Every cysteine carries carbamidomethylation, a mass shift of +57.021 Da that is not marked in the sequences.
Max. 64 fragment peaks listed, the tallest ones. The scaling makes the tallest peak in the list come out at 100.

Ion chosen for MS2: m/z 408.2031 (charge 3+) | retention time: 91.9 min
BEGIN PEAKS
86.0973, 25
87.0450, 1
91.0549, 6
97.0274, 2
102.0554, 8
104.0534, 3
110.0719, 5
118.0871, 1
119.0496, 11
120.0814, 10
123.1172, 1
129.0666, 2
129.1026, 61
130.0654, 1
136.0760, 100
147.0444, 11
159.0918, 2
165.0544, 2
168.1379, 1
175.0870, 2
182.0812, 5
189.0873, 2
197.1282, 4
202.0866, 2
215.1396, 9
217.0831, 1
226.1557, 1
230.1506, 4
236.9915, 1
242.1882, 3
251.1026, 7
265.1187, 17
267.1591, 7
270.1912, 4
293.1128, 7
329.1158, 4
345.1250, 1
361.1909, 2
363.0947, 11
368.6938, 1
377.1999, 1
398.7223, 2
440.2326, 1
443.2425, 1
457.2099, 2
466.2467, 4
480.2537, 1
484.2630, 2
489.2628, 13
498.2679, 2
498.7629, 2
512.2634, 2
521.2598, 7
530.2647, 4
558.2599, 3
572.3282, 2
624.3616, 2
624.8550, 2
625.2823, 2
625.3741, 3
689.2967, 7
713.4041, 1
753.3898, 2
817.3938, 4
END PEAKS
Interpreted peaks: y1+ 182.0812 | y2+ 329.1158 | y3+ 457.2099 | y4+ 558.2599 | y5+ 689.2967 | y6+ 817.3938 | y8++ 530.2647 | b2+ 293.1128 | b8++ 521.2598 | y8-CH4SO++ 498.2679 | a2+ 265.1187 | internal-TK 230.1506 | internal-IK 242.1882 | internal-KMT 361.1909 | imm(L/I) 86.0973 | imm(E) 102.0554 | imm(M) 104.0534 | imm(Y) 136.0760
First choice: YEIKMTKM[+15.9949]Y - 99%
PTMs: oxidation on M8
Formula: C55H87N11O16S2
Monoisotopic mass: 1221.5774 Da
Precursor error: +8.2 ppm
Matched intensity: 49%
Backbone bonds with an ion: 8 of 8
From protein: Metalloproteinase inhibitor 1 (TIMP1, P01033)
Measured neutral mass: 1221.587 Da

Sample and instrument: This sample is of Homo sapiens origin. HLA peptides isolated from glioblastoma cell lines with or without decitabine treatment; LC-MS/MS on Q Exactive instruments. Experimental condition: material: glioblastoma cell line cells. The technique used to fragment the peptides was HCD.